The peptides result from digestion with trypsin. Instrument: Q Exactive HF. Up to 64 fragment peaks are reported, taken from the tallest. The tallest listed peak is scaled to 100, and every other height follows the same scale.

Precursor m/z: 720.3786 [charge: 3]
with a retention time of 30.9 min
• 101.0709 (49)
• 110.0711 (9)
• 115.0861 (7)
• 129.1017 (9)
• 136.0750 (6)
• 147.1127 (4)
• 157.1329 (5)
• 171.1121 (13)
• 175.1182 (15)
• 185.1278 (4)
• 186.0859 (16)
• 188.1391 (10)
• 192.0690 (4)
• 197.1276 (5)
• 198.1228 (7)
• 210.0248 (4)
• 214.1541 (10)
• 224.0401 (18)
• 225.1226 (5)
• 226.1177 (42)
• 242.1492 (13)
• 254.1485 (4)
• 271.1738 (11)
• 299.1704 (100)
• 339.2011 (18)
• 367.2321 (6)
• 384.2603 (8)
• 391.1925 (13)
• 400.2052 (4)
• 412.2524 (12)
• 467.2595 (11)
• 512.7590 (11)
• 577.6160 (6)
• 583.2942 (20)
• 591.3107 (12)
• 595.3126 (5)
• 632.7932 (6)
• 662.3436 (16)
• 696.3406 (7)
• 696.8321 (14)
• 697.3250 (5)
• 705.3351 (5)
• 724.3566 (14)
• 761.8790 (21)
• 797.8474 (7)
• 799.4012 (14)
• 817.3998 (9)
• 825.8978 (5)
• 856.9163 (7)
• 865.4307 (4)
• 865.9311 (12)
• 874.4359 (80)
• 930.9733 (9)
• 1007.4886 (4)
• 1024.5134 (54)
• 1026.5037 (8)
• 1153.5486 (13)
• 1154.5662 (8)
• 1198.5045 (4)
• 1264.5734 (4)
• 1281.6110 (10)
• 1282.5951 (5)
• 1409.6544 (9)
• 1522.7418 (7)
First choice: IGQLPQLQQEPQHATVSER
Confidence: 99%
Mods: none
Chemical formula: C92H151N29O31
Error: +0.4 ppm
Neutral mass: 2158.114 Da
What each peak is: immonium Q (101.0709); immonium H (110.0711); b2 (171.1121); y1 (175.1182); int. GQ (186.0859); int. PQ-CO (198.1228); int. QL-CO (214.1541); int. PQ (226.1177); int. QL (242.1492); a3 (271.1738); b3 (299.1704); int. QLP (339.2011); a4 (384.2603); y3 (391.1925); y7++ (400.2052); b4 (412.2524); int. QLPQ (467.2595); y9++ (512.7590); y5 (591.3107); int. PQLQQ (595.3126); y11-NH3++ (632.7932); y6 (662.3436); y12-H2O++ (696.3406); y12-NH3++ (696.8321); y12++ (705.3351); int. PQLQQE (724.3566); y13++ (761.8790); y7 (799.4012); y14-NH3++ (817.3998); y14++ (825.8978); y15-H2O++ (865.4307); y15-NH3++ (865.9311); y15++ (874.4359); y16++ (930.9733); y9-NH3 (1007.4886); y9 (1024.5134); y10 (1153.5486); y11-NH3 (1264.5734); y11 (1281.6110); y12 (1409.6544); y13 (1522.7418)